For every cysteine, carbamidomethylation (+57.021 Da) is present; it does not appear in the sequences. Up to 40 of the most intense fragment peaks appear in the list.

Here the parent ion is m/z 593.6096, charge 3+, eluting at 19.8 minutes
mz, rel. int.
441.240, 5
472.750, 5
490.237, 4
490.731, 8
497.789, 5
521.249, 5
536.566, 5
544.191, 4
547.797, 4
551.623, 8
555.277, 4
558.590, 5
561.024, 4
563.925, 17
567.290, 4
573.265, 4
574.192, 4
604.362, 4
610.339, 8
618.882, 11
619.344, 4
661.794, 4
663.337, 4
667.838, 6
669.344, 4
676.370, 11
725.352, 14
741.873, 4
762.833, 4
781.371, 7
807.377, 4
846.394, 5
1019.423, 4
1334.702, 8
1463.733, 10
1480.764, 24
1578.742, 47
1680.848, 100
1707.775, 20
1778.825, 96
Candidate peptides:
- AEEDEILNRS(+79.97)PRNR - firm
Precursor mass error: -2.2 ppm | Matched intensity: 49% | Cleavages seen: 6 of 13 | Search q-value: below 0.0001 | From protein: Calnexin (CANX, P27824) | Organism: Homo sapiens | Observed mass: 1777.807 Da | Order not shown by the fragments: N8-R14
Fragment assignments:
precursor	1778.825
y12	1578.742
y12-H3PO4	1480.764
y13	1707.775
y11(2+)	725.352
y11-H3PO4(2+)	676.370
y12-NH3(2+)	781.371
y10(2+)	667.838
y8-H3PO4(2+)	497.789
y7-H3PO4(2+)	441.240
b5	574.192
y7(2+)	490.237

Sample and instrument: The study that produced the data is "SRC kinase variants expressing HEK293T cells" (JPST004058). Organism: Homo sapiens. Experimental condition: strain: HEK293T; material: cell lysate; extract: TiO2 phosphopeptide enrichment. Digested with trypsin.